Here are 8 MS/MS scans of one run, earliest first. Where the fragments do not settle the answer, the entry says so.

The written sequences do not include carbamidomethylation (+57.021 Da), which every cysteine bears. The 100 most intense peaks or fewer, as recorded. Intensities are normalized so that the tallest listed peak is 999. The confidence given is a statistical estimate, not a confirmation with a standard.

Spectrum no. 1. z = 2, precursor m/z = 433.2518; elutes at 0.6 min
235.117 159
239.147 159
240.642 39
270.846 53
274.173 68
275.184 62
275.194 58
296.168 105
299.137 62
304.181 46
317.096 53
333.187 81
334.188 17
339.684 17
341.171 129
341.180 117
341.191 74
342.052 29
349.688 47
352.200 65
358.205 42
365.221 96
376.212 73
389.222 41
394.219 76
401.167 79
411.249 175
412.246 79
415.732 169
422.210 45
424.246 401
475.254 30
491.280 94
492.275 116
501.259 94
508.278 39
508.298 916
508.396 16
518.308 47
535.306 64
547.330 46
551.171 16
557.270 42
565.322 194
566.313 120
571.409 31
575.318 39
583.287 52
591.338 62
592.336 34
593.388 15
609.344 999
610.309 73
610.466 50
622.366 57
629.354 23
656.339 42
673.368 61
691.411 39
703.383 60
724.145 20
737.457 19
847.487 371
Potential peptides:
1. QKTPHVR | 80%
Peak assignments:
- 411.249: y3
- 508.298: y4
- 609.344: y5
- 358.205: b3
- 394.219: y3-NH3
- 491.280: y4-NH3
- 591.338: y5-H2O
- 296.168: y5-H2O++
- 239.147: b2-H2O
- 341.180: b3-NH3
- 673.368: b6-H2O
- 424.246: prec-H2O++
- 235.117: int. PH
- 334.188: int. PHV
- 592.336: y5-H2O iso1

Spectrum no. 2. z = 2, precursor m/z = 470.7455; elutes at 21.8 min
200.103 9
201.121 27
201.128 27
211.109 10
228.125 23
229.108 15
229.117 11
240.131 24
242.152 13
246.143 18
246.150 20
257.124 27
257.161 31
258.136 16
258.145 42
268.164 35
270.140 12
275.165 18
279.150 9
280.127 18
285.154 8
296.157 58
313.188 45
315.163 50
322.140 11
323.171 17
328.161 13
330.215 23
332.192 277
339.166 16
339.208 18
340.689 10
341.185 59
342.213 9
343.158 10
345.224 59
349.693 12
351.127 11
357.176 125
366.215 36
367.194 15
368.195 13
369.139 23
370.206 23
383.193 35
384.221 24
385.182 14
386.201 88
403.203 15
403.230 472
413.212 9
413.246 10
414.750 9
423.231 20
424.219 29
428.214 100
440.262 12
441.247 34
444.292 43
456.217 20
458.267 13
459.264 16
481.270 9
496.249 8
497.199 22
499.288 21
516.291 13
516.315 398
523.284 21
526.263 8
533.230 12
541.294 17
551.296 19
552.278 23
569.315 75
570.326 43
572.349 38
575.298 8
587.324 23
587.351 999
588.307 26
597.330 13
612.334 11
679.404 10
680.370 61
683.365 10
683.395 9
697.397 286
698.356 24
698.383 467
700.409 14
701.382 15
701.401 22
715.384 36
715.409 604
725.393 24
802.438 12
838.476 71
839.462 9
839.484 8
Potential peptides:
1. [-17.0265]-QEQQVGLR | 90%
Modifications: cyclisation to pyroglutamate on the N-terminus
Precursor error: -1.0 ppm
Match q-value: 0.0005
Species: Caulobacter vibrioides
Peak assignments:
- 345.224: y3
- 444.292: y4
- 572.349: y5
- 700.409: y6
- 369.139: b3
- 497.199: b4
- 351.127: b3-H2O

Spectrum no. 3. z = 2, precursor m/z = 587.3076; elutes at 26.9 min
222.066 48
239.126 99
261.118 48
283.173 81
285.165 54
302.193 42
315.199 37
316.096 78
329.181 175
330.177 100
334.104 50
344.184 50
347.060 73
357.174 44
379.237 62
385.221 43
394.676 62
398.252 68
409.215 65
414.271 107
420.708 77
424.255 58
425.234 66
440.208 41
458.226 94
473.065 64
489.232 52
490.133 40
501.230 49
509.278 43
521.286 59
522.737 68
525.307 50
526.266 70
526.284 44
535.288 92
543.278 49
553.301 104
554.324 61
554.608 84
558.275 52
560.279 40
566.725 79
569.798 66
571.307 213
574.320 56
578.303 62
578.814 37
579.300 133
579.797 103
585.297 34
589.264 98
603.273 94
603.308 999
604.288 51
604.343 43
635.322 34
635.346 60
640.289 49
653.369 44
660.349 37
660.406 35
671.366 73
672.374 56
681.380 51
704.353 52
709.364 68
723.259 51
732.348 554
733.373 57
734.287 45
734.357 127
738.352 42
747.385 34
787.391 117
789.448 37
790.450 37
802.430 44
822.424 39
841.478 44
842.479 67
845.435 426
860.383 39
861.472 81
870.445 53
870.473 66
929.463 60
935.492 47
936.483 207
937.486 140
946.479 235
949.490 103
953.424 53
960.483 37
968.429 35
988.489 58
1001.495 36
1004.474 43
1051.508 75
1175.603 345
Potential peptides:
1. GGLTLEPTETR | 90%
Modifications: none
Precursor error: -2.6 ppm
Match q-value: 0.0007
Species: Caulobacter vibrioides
Peak assignments:
- 603.308: y5
- 732.348: y6
- 845.435: y7
- 946.479: y8
- 329.181: b4
- 571.307: b6
- 489.232: y4-NH3
- 585.297: y5-H2O
- 929.463: y8-NH3
- 424.255: b5-H2O
- 553.301: b6-H2O
- 578.303: prec-H2O++

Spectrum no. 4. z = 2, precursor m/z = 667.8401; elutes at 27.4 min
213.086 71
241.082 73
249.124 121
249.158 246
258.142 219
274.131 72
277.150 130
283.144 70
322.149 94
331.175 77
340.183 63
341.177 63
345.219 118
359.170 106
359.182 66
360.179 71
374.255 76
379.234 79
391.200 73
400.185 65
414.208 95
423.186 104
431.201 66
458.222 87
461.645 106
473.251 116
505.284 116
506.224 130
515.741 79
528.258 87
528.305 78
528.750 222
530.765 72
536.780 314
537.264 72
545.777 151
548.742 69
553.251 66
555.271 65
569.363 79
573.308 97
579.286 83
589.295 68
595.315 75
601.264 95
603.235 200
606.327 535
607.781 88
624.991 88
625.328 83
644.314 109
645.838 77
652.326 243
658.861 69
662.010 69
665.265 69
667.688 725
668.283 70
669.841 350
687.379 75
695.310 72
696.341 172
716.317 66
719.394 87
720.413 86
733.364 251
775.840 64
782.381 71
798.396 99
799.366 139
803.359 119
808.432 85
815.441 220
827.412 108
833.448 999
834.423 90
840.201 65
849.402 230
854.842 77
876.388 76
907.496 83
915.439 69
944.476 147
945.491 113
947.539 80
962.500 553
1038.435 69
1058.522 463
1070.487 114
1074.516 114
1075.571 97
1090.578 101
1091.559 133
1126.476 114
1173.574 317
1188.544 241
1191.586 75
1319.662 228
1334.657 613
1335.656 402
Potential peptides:
1. YINEQDNLGLR | 90%
Modifications: none
Precursor error: +2.3 ppm
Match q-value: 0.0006
Species: Caulobacter vibrioides
Peak assignments:
- 345.219: y3
- 687.379: y6
- 815.441: y7
- 944.476: y8
- 1058.522: y9
- 277.150: b2
- 391.200: b3
- 798.396: y7-NH3
- 249.158: a2

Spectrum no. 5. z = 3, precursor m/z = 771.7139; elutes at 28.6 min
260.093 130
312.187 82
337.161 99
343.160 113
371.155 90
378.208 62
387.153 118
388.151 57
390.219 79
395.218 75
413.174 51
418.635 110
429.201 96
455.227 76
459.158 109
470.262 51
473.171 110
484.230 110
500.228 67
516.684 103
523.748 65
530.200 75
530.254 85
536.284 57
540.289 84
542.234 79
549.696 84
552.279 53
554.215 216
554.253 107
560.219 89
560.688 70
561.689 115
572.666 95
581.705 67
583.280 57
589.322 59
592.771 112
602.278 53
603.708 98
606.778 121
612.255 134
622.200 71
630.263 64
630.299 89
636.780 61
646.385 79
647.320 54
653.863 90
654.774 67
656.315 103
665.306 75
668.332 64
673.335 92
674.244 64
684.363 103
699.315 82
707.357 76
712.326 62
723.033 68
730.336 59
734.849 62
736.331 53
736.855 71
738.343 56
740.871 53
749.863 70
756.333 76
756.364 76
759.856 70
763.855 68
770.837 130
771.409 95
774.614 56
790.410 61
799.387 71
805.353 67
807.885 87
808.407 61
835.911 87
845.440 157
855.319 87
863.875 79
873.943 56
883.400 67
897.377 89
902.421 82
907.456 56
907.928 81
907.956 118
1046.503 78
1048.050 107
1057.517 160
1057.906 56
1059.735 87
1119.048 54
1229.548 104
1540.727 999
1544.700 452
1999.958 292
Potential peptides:
1. AELDAAEAASKGDPAAQAGLTEAR | 90%
Modifications: none
Precursor error: -2.0 ppm
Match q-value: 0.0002
Species: Caulobacter vibrioides
Peak assignments:
- 589.322: y5
- 845.440: y8
- 907.456: y19++
- 1999.958: y21
- 429.201: b4
- 500.228: b5
- 1057.517: b11
- 1229.548: b13
- 699.315: b15++
- 734.849: b16++
- 606.778: b13-NH3++
- 907.956: y19++ iso1

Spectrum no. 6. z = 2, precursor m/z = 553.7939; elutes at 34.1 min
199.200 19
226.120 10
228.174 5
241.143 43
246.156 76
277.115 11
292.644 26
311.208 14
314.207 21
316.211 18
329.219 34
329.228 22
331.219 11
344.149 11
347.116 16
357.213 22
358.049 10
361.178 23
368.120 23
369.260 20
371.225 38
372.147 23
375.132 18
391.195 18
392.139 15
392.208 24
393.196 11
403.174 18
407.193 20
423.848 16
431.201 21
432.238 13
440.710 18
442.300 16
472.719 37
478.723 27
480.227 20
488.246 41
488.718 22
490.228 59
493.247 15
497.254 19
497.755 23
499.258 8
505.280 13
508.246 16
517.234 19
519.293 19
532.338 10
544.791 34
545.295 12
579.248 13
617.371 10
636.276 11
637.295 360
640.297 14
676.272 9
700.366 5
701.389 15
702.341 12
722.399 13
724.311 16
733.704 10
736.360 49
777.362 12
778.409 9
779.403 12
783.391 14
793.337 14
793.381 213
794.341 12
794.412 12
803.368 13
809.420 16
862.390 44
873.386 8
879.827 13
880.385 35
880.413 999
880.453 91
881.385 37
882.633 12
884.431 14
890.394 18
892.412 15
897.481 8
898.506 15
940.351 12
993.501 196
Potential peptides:
1. ILSGVFEDAR | 99%
Modifications: none
Precursor error: -3.2 ppm
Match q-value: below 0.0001
Species: Caulobacter vibrioides
Peak assignments:
- 246.156: y2
- 361.178: y3
- 490.228: y4
- 637.295: y5
- 736.360: y6
- 793.381: y7
- 880.413: y8
- 440.710: y8++
- 993.501: y9
- 497.254: y9++
- 314.207: b3
- 371.225: b4
- 617.371: b6
- 862.390: y8-H2O
- 488.246: y9-H2O++
- 544.791: prec-H2O++
- 357.213: int. LSGV
- 391.195: int. SGVF
- 497.755: y9++ iso1
- 545.295: prec-H2O++ iso1

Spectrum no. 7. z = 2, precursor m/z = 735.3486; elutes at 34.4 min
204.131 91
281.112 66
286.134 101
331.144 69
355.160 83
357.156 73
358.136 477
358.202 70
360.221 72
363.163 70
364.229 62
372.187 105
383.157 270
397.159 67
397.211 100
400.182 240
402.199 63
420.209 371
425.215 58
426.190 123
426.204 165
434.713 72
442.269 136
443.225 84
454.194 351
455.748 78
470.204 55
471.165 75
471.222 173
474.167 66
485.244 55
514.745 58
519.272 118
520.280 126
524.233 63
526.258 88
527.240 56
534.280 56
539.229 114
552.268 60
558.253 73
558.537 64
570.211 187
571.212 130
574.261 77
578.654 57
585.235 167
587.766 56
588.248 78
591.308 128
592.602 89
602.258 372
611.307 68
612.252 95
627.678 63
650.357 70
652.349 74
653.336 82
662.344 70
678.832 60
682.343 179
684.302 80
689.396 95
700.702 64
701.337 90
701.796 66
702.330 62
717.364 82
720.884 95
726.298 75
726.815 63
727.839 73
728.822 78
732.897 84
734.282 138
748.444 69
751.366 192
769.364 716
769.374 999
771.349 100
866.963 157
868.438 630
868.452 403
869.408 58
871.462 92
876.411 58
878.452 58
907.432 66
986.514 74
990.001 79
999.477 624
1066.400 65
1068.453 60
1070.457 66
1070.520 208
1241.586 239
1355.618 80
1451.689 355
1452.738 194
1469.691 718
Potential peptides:
1. IDGNAMVSYVESGK | 99%
Modifications: none
Precursor error: -2.8 ppm
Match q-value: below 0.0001
Species: Caulobacter vibrioides
Peak assignments:
- 204.131: y2
- 420.209: y4
- 519.272: y5
- 682.343: y6
- 769.374: y7
- 868.438: y8
- 999.477: y9
- 1070.520: y10
- 1241.586: y12
- 286.134: b3
- 400.182: b4
- 471.222: b5
- 602.258: b6
- 701.337: b7
- 402.199: y4-H2O
- 751.366: y7-H2O
- 426.204: y8-NH3++
- 527.240: y10-NH3++
- 383.157: b4-NH3
- 454.194: b5-NH3
- 585.235: b6-NH3
- 684.302: b7-NH3
- 771.349: b8-NH3
- 372.187: a4
- 443.225: a5
- 574.261: a6
- 1469.691: prec
- 358.136: int. DGNA

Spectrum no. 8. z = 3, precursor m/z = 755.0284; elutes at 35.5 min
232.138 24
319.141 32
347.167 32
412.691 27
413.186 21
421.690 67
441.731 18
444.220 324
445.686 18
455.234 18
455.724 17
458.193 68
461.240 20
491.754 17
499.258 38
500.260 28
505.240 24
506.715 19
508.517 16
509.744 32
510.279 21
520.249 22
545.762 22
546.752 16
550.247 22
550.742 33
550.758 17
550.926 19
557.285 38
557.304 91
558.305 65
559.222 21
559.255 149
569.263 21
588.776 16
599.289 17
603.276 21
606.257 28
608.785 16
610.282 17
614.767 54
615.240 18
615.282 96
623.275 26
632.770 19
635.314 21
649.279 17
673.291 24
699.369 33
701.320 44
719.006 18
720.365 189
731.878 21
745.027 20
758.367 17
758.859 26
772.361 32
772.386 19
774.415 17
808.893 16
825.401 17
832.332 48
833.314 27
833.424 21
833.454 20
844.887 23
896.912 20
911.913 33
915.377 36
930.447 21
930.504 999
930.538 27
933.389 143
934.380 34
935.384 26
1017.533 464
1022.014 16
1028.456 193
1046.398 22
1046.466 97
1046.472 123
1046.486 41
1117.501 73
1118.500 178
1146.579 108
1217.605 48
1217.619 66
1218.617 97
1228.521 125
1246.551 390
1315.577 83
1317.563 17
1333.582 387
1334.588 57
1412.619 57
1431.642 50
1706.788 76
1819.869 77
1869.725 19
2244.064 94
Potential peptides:
1. SRADANGCTLAESPIYLPDGR | 99%
Modifications: only the fixed ones
Precursor error: -2.9 ppm
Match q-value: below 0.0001
Species: Caulobacter vibrioides
Peak assignments:
- 232.138: y2
- 347.167: y3
- 444.220: y4
- 557.304: y5
- 720.365: y6
- 833.454: y7
- 930.504: y8
- 1017.533: y9
- 1146.579: y10
- 1217.619: y11
- 615.282: b6
- 832.332: b8
- 933.389: b9
- 1046.466: b10
- 1117.501: b11
- 559.255: b11++
- 1246.551: b12
- 1333.582: b13
- 772.361: b15++
- 1706.788: b16
- 1819.869: b17
- 915.377: b9-H2O
- 458.193: b9-H2O++
- 1028.456: b10-H2O
- 550.247: b11-H2O++
- 550.742: b11-NH3++
- 1228.521: b12-H2O
- 614.767: b12-H2O++
- 1315.577: b13-H2O
- 1412.619: b14-H2O
- 844.887: b16-H2O++
- 461.240: int. SPIY
- 699.369: int. PIYLPD
- 558.305: y5 iso1
- 1218.617: y11 iso1
- 1334.588: b13 iso1

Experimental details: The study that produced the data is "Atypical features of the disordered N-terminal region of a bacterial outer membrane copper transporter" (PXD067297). The sample material stems from Caulobacter vibrioides NA1000. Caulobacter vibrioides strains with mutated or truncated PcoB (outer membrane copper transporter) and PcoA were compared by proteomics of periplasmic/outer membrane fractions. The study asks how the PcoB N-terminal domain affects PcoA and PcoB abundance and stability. Sample conditions: strain: NA1000; medium: PYE. The protein sample was treated with trypsin for digestion. For these measurements the instrument was timsTOF Pro.